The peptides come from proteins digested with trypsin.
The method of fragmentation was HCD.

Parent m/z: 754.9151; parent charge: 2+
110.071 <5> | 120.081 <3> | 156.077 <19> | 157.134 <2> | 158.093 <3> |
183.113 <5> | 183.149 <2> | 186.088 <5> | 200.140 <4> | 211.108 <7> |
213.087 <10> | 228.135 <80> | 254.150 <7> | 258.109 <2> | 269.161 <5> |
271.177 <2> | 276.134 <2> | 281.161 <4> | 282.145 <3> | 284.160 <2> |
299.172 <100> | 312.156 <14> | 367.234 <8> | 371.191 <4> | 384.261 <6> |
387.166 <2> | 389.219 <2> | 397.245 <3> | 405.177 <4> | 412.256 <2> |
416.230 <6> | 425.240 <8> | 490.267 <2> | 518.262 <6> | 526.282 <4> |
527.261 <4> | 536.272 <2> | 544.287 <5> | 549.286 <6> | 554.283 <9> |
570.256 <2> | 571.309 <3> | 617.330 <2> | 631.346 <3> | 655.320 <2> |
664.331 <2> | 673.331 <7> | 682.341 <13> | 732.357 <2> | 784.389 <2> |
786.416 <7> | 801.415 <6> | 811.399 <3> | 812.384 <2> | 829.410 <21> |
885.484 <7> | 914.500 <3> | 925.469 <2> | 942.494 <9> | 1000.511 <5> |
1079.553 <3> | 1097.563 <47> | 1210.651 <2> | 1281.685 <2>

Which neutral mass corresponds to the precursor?
1507.816 Da = 2 × (m/z − 1.00728).

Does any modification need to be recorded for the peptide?
Negative.

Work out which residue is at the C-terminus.
The residue is histidine (H).

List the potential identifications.
  LNALPDVLEQFIH (confidence 0.90)

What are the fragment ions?
299.172 b3; 228.135 b2; 1097.563 y9; 156.077 y1; 312.156 internal PDV; 682.341 internal PDVLEQ; 213.087 internal PD; 554.283 internal PDVLE; 425.240 internal LPDV; 211.108 b2-17; 786.416 y6; 673.331 y5; 885.484 y7; 416.230 y3; 384.261 a4; 549.286 y9(2+); 518.262 internal LEQF; 544.287 y4; 269.161 y2; 110.071 imm H; 1000.511 y8; 186.088 internal NA; 281.161 b3-18; 527.261 y4-17; 371.191 internal LEQ; 526.282 y4-18; 200.140 a2; 405.177 internal EQF; 1079.553 y9-18; 120.081 imm F; 282.145 b3-17; 158.093 internal NA-28; 412.256 b4; 1210.651 y10; 271.177 a3; 1281.685 y11; 655.320 y5-18; 387.166 internal EQF-18; 258.109 internal EQ; 389.219 internal QFI; 276.134 internal QF

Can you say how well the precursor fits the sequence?
m/z calculated: 754.9090. Resulting error: +8.1 ppm.

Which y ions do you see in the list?
y1, y2, y3, y4, y5, y6, y7, y8, y9, y10 and y11.

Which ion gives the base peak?
m/z 299.172 is labelled b3, which refers to the first 3 residues (LNA), charge 1+.